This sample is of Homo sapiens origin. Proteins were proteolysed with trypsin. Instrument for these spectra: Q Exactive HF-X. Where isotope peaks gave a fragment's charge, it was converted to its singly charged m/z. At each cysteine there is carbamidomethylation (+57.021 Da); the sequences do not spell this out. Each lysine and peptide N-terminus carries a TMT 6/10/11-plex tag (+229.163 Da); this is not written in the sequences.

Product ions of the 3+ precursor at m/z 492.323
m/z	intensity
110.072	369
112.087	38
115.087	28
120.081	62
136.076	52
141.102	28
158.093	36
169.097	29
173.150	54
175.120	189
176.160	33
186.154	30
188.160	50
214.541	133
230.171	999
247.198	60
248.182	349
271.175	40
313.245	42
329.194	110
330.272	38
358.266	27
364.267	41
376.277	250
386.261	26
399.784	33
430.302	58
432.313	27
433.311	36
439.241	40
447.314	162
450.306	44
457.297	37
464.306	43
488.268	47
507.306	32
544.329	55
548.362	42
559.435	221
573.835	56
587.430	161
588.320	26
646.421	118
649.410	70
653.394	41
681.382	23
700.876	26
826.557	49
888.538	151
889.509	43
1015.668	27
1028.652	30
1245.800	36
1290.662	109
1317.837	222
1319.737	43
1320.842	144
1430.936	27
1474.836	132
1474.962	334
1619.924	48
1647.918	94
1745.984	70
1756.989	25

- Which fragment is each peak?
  {"y1+ +K": 376.28, "y2+ +A": 447.31, "y3+ +T": 548.36, "y4+ +T": 649.41, "y7+ +PAA": 888.54, "b1+ +K": 587.43, "b4+ +PAA": 826.56, "b5++ +T": 464.31, "b6+ +T": 1028.65, "y1-H2O+": 358.27, "a1+": 559.44, "prec+": 1474.96, "whole tag": 230.17}

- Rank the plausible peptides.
  KPAATTAK
Posterior probability: 0.99

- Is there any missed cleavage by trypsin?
  None present.